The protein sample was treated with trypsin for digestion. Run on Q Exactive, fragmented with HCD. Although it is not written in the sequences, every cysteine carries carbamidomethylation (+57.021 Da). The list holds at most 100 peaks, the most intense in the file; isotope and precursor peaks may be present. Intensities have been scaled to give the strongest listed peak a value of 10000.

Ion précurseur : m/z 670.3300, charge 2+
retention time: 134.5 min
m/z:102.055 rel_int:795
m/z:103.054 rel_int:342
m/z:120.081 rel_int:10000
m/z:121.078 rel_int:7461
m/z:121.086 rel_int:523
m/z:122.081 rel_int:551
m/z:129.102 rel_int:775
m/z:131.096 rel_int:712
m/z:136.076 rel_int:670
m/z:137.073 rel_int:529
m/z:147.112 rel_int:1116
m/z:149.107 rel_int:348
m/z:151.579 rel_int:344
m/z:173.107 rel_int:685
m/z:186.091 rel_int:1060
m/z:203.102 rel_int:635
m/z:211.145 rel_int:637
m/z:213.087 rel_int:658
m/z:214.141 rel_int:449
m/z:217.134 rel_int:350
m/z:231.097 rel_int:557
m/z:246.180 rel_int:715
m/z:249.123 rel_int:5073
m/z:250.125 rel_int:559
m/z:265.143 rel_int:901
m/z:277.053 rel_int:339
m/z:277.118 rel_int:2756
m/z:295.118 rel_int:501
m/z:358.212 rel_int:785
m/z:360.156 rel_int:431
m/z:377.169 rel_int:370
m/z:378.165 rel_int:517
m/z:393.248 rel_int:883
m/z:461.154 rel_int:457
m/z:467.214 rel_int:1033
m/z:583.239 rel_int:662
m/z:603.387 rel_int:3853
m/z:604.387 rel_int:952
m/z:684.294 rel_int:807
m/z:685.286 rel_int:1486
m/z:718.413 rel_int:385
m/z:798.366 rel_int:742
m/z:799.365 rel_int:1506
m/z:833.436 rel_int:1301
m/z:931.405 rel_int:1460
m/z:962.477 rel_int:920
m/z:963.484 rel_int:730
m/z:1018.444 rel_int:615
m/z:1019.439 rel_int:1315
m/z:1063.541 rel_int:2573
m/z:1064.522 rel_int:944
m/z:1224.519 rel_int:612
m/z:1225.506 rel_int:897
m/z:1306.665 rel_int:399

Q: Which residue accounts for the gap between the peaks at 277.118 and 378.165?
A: With a residue mass of 101.048, threonine (T) matches the gap of 101.047.

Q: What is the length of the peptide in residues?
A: It contains 11 residues.

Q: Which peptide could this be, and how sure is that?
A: FETEDDPLFVK, 90%

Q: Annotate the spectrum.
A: 147.11 y1, 246.18 y2, 393.25 y3, 603.39 y5, 718.41 y6, 833.44 y7, 962.48 y8, 1063.54 y9, 277.12 b2, 378.17 b3, 129.10 y1-18, 360.16 b3-18, 249.12 a2, 203.10 int(ET-28), 211.15 int(PL), 213.09 int(DP), 231.10 int(ET), 358.21 int(PLF), 461.15 int(TEDD), 102.06 Imm-E, 120.08 Imm-F, 250.13 a2 M+1, 604.39 y5 M+1, 963.48 y8 M+1

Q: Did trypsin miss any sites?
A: None were missed.

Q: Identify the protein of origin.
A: trans-cinnamate 4-monooxygenase (LOC112281483, A0A2K1KPH8), residues 207 to 217; it is shared, with other genes numbering 1.

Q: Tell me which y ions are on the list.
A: y1, y2, y3, y5, y6, y7, y8 and y9.